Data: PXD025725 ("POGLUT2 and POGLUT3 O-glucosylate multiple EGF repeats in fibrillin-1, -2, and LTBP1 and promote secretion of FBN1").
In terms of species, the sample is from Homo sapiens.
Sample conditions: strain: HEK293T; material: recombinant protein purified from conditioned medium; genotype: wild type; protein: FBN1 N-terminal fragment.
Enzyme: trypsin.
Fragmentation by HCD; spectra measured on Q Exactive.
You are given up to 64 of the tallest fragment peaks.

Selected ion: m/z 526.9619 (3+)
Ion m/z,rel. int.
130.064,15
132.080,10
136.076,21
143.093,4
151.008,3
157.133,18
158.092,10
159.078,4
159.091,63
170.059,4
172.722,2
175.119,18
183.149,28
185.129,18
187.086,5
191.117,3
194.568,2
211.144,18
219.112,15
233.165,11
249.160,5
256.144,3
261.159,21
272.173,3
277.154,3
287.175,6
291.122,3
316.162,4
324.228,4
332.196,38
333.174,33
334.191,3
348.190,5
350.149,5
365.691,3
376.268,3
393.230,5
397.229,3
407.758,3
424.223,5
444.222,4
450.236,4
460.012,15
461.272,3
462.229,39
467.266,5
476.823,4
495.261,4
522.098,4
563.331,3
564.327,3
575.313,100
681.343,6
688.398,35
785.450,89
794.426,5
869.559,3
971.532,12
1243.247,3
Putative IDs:
* IAFLYWPLLESAR (0.99)
Modifications: none
Formula: C78H115N17O18
Theoretical neutral mass: 1577.8606 Da
Share of listed intensity explained: 78%
Protein match: Calsyntenin-3 (CLSTN3, Q9BQT9)
Taxon: Homo sapiens
Order taken from the database: I1-A2, L4-Y5, E10-A12
Annotated peaks: 575.313 [y5], 785.450 [y7], 159.091 [immonium W], 462.229 [y4], 332.196 [b3], 688.398 [y6], 183.149 [internal-PL-CO], 261.159 [internal-FL], 136.076 [immonium Y], 211.144 [internal-PL], 157.133 [a2], 185.129 [b2], 175.119 [y1], 219.112 [internal-AF], 971.532 [y8], 233.165 [internal-FL-CO], 158.092 [y1-NH3], 350.149 [internal-YW], 424.223 [internal-FLY], 249.160 [internal-LY-CO], 794.426 [b6], 393.230 [y7²⁺], 495.261 [internal-AFLY], 159.078 [internal-SA], 444.222 [y4-H2O], 316.162 [y3-NH3], 324.228 [internal-PLL], 191.117 [internal-AF-CO], 277.154 [internal-LY]